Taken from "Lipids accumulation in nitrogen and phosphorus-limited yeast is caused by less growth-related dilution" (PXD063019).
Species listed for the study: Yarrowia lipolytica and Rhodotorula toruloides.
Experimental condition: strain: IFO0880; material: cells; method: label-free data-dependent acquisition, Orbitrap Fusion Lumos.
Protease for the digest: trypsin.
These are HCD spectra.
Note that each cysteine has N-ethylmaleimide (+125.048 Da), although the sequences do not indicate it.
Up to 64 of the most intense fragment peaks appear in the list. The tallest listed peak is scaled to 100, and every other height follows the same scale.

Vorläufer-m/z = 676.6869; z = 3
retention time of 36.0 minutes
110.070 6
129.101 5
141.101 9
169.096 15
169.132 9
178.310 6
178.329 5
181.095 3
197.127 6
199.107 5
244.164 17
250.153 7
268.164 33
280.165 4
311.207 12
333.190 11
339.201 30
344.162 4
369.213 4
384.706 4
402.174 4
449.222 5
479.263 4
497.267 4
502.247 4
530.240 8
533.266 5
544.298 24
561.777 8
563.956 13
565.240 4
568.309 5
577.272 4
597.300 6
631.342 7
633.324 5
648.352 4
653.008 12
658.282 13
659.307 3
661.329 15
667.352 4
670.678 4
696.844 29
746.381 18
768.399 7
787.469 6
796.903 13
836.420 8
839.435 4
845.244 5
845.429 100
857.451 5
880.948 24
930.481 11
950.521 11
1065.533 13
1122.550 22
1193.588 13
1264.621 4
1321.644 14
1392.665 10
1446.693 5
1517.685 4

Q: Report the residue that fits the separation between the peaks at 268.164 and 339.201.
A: The residue mass of alanine (A) is 71.037, which matches the gap of 71.037.

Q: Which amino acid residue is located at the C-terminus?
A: Lysine [K].

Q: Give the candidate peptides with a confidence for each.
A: APVAPTVAGAAGPEAHSSAAAPK
Probability: 0.99

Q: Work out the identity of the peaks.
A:
- 110.070: imm H
- 129.101: y1-H2O
- 141.101: a2
- 169.096: b2
- 169.132: internal PV-CO
- 181.095: internal PT-H2O
- 197.127: internal PV
- 199.107: internal PT
- 244.164: y2
- 250.153: b3-H2O
- 268.164: b3
- 311.207: a4
- 339.201: b4
- 369.213: y4-NH3
- 384.706: y8++
- 497.267: internal PTVAGA
- 533.266: y11++
- 561.777: y12++
- 597.300: y13++
- 631.342: y7
- 653.008: y22+++
- 661.329: y15++
- 670.678: p-H2O+++
- 696.844: y16++
- 746.381: y17++
- 768.399: y8
- 796.903: y18++
- 836.420: y19-H2O++
- 839.435: y9
- 845.429: y19++
- 880.948: y20++
- 930.481: y21++
- 1065.533: y11
- 1122.550: y12
- 1193.588: y13
- 1264.621: y14
- 1321.644: y15
- 1392.665: y16